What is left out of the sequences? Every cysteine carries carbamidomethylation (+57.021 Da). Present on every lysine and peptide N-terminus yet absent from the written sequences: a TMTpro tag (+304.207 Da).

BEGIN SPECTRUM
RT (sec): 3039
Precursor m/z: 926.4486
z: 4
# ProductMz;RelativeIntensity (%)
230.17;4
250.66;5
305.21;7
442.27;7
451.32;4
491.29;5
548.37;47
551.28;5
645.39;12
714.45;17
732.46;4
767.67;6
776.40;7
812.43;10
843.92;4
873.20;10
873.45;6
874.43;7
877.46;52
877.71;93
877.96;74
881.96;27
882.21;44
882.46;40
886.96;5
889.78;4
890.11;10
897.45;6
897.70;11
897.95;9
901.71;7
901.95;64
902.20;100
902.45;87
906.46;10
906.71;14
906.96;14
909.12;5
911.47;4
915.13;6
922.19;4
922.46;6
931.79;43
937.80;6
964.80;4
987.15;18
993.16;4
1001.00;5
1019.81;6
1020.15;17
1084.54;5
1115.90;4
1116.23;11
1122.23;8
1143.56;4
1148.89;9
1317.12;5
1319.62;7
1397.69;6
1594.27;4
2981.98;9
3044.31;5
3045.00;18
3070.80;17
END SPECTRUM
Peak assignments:
y1: 451.32
y2: 548.37
y4: 812.43
b1: 442.27
b5: 874.43
b7 2+: 551.28
b12 2+: 843.92
b16 2+: 1001.00
b19 3+: 776.40
b23 3+: 889.78
y4-H3PO4: 714.45
b7-NH3: 1084.54
parent-H3PO4 4+: 901.95
parent-NH3 4+: 922.19
cleaved tag: 305.21
b23 3+ M+1: 890.11
parent-H3PO4 4+ M+1: 902.20
parent-H3PO4 4+ M+2: 902.45
Peptide call: HSSEEARPQSCLVGSAIGRPGGEGS[+79.9663]PS[+79.9663]PK - 85%
Mods: phosphorylation on S25 and phosphorylation on S27 | Monoisotopic mass: 3701.7519 Da | Explained intensity: 37% | Bonds covered: 10 of 28 | Source protein: Serine/threonine-protein kinase PAK 6 (Pak6, Q3ULB5) | Residues: 223-251 | Organism: Mus musculus | Order not fixed by the main ion series: S2-E5, A6-R7, P8-L12, V13-A16, I17-R19, P20-E23, G24-S25, P26-S27

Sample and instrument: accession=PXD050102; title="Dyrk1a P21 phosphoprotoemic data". The sample was obtained from Mus musculus. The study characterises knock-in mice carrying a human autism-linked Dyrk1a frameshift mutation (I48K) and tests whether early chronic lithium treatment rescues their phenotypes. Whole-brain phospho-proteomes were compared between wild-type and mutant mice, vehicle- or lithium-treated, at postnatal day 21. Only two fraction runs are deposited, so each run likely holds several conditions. Conditions of this sample: material: whole brain; time: postnatal day 21; extract: phosphopeptide immunoaffinity enrichment. Digestion of the proteins employed trypsin. Spectra were acquired by HCD fragmentation; the instrument was Orbitrap Fusion.